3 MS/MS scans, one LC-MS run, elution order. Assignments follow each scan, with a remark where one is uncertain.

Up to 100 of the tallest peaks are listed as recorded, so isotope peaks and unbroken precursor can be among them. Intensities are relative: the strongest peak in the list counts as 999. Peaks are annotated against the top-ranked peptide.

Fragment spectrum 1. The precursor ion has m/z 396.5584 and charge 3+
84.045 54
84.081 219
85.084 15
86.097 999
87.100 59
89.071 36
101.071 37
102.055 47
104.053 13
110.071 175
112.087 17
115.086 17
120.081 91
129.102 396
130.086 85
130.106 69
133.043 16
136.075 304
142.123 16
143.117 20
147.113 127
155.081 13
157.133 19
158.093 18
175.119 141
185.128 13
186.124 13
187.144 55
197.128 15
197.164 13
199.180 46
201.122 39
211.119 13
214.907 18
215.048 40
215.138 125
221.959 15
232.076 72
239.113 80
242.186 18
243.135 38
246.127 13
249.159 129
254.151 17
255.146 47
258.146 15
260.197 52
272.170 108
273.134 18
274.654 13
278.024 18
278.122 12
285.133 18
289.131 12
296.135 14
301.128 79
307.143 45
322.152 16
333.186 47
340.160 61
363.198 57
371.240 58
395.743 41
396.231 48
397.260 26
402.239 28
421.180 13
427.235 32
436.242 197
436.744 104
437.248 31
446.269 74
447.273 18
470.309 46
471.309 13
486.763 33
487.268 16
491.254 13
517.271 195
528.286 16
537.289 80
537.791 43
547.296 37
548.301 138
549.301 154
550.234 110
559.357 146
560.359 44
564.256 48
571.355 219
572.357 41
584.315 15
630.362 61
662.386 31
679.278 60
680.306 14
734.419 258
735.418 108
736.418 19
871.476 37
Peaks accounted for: none
Likeliest peptide: no peptide assigned

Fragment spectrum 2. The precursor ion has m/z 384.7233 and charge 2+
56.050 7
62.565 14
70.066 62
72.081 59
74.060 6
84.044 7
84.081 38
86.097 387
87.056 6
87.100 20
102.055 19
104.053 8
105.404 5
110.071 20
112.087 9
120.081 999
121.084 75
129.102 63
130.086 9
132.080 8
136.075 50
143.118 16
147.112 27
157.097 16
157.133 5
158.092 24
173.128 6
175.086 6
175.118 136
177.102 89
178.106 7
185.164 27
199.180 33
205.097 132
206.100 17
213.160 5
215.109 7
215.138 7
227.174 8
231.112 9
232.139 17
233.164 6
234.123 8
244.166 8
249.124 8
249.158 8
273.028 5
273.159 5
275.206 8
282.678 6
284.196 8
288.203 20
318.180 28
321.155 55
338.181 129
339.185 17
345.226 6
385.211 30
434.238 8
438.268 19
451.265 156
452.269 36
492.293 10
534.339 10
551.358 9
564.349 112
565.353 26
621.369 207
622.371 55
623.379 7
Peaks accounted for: none
Likeliest peptide: no reliable match

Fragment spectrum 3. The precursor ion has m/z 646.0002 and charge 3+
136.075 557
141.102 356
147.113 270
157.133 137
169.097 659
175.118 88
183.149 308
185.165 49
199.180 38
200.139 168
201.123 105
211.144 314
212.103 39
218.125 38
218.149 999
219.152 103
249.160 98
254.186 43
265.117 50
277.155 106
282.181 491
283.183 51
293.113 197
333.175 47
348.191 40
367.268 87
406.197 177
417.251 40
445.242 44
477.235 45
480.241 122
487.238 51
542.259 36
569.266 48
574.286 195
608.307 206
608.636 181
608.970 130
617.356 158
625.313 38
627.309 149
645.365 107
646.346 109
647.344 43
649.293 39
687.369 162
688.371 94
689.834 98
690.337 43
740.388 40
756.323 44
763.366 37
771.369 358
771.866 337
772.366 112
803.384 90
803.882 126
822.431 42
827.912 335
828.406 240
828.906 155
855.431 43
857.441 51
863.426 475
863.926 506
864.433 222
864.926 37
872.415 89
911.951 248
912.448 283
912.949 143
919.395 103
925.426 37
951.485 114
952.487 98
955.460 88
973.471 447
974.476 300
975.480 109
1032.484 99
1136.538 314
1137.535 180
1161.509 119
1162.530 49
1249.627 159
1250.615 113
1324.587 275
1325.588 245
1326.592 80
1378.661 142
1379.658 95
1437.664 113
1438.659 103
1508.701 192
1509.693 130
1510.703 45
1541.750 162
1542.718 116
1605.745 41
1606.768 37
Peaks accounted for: none
Likeliest peptide: not identified

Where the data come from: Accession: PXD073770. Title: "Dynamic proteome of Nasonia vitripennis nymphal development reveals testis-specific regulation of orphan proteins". The sample comes from Nasonia vitripennis. Protease used: trypsin. MS/MS acquired on Q Exactive HF.